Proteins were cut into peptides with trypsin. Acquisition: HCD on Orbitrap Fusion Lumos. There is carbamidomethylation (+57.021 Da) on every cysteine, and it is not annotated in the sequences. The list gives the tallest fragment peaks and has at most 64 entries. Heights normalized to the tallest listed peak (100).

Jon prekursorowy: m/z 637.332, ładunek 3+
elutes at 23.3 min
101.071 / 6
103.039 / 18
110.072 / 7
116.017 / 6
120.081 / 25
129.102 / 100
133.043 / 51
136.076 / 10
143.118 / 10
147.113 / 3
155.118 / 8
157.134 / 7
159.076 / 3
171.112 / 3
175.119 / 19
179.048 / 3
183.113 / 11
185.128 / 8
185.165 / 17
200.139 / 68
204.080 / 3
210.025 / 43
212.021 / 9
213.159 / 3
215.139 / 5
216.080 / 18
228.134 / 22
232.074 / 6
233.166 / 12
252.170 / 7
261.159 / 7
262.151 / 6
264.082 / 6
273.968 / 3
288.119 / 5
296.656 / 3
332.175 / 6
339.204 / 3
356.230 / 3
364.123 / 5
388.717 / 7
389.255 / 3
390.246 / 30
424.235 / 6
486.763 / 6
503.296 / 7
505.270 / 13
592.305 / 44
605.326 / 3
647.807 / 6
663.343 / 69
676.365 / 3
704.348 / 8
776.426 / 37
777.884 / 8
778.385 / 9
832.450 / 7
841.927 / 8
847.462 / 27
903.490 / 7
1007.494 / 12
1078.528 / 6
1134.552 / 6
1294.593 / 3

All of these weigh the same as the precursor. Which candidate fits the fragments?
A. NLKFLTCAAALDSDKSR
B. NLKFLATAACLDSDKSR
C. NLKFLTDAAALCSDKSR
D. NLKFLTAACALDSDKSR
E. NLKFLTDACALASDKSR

Candidate E, NLKFLTDACALASDKSR. b and y ion matches: 14 for A, 14 for B, 18 for C, 14 for D and 25 for E.

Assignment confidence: 0.99
Fragment ions:
ion	m/z
Imm-F	120.081
Imm-C(cam)	133.043
int(AL-CO)	157.134
int(AS)	159.076
y1	175.119
int(AL)	185.128
a2	200.139
int(AC-CO)	204.080
int(LT)	215.139
b2	228.134
int(AC)	232.074
int(FL-CO)	233.166
int(FL)	261.159
y2	262.151
int(TDA)	288.119
y5(2+)	296.656
y6(2+)	332.175
b3-NH3	339.204
b3	356.230
y7(2+)	388.717
int(LKF)	389.255
y3	390.246
y8(2+)	424.235
b4	503.296
y4	505.270
y5	592.305
y12(2+)	647.807
y6	663.343
y13(2+)	704.348
y7	776.426
y14(2+)	777.884
y14(2+) iso1	778.385
b7	832.450
y15(2+)	841.927
y8	847.462
b8	903.490
y9	1007.494
y10	1078.528
b10	1134.552
y12	1294.593